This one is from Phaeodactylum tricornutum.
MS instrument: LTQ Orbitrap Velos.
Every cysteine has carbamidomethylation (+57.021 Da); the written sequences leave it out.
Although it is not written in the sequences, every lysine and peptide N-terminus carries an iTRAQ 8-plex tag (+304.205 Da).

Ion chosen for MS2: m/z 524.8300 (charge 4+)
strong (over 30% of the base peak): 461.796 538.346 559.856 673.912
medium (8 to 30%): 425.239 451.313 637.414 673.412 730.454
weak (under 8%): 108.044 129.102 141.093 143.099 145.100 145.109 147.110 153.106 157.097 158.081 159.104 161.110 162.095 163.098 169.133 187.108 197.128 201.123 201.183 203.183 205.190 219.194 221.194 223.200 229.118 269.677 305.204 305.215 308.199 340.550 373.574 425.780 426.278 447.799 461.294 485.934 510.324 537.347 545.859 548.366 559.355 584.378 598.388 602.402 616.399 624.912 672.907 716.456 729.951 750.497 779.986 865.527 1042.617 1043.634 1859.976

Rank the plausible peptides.
GGKAPVIDLVSK, probability 0.99

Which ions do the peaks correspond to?
451.313 y1 | 538.346 y2 | 269.677 y2^2 | 637.414 y3 | 750.497 y4 | 865.527 y5 | 426.278 b3^2 | 461.796 b4^2 | 510.324 b5^2 | 559.856 b6^2 | 616.399 b7^2 | 673.912 b8^2 | 730.454 b9^2 | 779.986 b10^2 | 169.133 int PV-CO | 187.108 int VS | 197.128 int PV | 201.123 int ID-CO | 229.118 int ID | 425.239 int PVID | 305.215 intact tag

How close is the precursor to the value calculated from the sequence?
Taking 524.8356 as the calculated m/z, the error equals -10.7 ppm.